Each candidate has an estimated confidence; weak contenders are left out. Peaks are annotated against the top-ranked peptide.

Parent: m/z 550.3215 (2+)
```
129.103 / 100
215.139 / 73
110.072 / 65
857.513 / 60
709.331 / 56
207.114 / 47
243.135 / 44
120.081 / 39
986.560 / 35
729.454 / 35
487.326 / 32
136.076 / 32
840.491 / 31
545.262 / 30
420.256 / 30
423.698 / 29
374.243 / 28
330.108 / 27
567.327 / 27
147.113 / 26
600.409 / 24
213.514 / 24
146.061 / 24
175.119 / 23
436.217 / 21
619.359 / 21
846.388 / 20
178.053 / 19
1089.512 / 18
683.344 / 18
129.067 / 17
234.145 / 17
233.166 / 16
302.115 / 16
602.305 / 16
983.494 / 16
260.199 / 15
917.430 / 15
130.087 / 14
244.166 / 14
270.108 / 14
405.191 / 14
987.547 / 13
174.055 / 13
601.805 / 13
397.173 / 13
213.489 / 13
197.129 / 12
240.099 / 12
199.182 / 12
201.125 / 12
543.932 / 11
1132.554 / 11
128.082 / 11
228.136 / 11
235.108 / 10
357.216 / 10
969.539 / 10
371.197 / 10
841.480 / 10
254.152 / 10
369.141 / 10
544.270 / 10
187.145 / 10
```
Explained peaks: 129.103 = y1-H2O; 130.087 = y1-NH3; 147.113 = y1; 215.139 = a2; 243.135 = b2; 244.166 = y4^2+; 260.199 = y2; 357.216 = y3-NH3; 371.197 = b3; 374.243 = y3; 420.256 = y7-H2O^2+; 487.326 = y4; 600.409 = y5; 729.454 = y6; 840.491 = y7-NH3; 857.513 = y7; 986.560 = y8
Matches: {"IEQELLNIK": "confident"}
Chemical formula: C49H86N12O16; Calculated mass: 1098.6285 Da; Explained intensity: 39%; Cleavages seen: 8 of 8; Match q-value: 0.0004; Protein: Collagen alpha-1(XII) chain (col12a1b, A0A8M6YUY1); Protein positions: 618-626; Species: Danio rerio; Order not shown by the fragments: none

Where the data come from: The specimen is from Danio rerio. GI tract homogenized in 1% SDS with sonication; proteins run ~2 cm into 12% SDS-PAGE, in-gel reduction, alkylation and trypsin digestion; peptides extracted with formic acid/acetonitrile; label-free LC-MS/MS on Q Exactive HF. Conditions of this sample: material: gastrointestinal tract. Cleaved with trypsin. The measurements used Q Exactive HF as the mass spectrometer and HCD for fragmentation.